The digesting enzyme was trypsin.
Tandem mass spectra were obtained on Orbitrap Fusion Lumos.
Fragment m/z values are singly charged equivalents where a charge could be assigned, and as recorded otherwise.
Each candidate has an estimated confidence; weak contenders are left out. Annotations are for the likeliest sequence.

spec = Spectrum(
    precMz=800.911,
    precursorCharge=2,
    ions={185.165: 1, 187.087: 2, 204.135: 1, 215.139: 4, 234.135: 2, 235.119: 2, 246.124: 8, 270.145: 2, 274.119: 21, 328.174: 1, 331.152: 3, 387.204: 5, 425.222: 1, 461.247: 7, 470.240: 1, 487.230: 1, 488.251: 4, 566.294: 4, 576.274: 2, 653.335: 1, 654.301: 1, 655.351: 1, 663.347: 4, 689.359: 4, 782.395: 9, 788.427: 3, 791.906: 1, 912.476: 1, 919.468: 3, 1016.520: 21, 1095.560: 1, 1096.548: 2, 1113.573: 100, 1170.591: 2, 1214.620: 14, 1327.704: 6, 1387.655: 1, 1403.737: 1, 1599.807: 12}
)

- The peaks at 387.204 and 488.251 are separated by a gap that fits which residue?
  A gap of 101.047 fits threonine (T), residue mass 101.048.

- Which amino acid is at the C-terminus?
  R (arginine).

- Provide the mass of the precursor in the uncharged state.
  First m/z − 1.00728, then × 2: 1599.807 Da.

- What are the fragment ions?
  215.139 (int LT) | 246.124 (a2+) | 274.119 (b2+) | 387.204 (b3+) | 425.222 (int PPMV) | 461.247 (y4+) | 470.240 (b4-H2O+) | 488.251 (b4+) | 576.274 (y5+) | 653.335 (int PPMVLD) | 655.351 (y12-H2O++) | 689.359 (y6+) | 788.427 (y7+) | 791.906 (precursor-H2O++) | 919.468 (y8+) | 1016.520 (y9+) | 1095.560 (y10-H2O+) | 1096.548 (y10-NH3+) | 1113.573 (y10+) | 1214.620 (y11+) | 1327.704 (y12+)

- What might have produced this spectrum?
  SWLTPPMVLDATNR, probability 0.99

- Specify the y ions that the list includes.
  y4, y5, y6, y7, y8, y9, y10, y11 and y12.

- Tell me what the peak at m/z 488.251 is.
  You are looking at b4+ at m/z 488.251, which corresponds to the first 4 residues (SWLT), charge 1+.

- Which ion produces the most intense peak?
  The peak at m/z 1113.573 is y10+: the last 10 residues (PPMVLDATNR), charge 1+.